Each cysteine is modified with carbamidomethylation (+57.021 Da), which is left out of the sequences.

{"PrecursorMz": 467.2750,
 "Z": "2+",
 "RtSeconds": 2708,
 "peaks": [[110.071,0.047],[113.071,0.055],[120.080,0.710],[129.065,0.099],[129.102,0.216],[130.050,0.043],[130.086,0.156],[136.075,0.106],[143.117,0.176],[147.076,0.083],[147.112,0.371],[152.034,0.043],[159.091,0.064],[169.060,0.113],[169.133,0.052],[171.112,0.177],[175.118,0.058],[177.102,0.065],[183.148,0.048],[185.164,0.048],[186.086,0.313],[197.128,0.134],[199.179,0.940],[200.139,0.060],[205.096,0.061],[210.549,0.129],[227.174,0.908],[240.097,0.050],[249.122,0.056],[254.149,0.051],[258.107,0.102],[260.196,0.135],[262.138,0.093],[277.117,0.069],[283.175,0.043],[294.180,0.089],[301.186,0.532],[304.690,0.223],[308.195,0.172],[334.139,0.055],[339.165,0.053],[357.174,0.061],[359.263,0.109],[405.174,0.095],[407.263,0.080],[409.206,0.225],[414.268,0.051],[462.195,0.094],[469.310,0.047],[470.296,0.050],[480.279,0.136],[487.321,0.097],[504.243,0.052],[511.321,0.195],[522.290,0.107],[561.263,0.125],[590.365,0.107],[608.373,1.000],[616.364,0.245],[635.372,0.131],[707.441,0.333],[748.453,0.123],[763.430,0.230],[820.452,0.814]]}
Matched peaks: y1 +K at 147.112, y2 +L at 260.196, y3 +V at 359.263, y4 +Q at 487.321, y5 +E at 616.364, y6 +F at 763.430, y7 +G at 820.452, b2 +LG at 171.112, y1-H2O at 129.102, y1-NH3 at 130.086, y4-H2O at 469.310, y4-NH3 at 470.296, a2 at 143.117, internal GFE at 334.139, internal EQV-H2O at 339.165, internal EQV at 357.174, internal FEQ at 405.174, internal GFEQ at 462.195, internal FEQV at 504.243, imm F at 120.080
Candidate: LGFEQVLK 0.99
Modified residues: none
Precursor mass error: +2.5 ppm
Backbone bonds with an ion: 7 of 7
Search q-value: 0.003
Termini: one end was not made by the enzyme
Residues the ladder does not order: none

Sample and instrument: Source organism: Actinia fragacea. Experimental condition: extract: SDT buffer protein extract, trypsin digest. Cleaved with trypsin. Instrument for these spectra: Q Exactive HF.